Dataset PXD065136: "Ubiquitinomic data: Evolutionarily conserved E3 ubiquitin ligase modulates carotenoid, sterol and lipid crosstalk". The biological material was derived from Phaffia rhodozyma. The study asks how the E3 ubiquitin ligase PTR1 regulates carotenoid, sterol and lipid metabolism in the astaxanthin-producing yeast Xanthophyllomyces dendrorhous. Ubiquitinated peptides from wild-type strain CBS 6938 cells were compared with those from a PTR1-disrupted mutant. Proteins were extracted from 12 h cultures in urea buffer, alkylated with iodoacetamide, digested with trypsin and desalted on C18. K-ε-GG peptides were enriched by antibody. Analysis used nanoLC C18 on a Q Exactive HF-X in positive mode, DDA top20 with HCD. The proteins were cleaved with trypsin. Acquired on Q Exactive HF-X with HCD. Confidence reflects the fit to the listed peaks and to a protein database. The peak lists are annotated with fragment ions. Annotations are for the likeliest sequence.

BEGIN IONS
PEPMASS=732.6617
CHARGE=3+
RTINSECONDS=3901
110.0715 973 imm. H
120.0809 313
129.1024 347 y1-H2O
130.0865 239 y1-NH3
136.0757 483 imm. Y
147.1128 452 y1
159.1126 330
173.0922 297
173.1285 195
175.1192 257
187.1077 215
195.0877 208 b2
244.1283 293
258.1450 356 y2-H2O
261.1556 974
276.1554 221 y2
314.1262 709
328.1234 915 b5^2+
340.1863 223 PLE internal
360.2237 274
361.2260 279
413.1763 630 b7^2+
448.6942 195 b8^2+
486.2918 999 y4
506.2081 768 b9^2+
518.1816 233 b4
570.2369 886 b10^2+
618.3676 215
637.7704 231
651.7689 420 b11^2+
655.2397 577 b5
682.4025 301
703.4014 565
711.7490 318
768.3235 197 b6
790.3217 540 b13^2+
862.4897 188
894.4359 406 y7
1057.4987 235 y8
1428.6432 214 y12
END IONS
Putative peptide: HGC(cam)YHLGADQYYNMPLEK
Conf.: 99%
Calculated monoisotopic mass: 2194.9564 Da | Precursor error: +3.1 ppm | Backbone bonds with an ion: 13 of 17 | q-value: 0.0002 | Protein's organism: Phaffia rhodozyma | Stretches of unproven order: H1-G2, C3-Y4, Y12-N13, P15-L16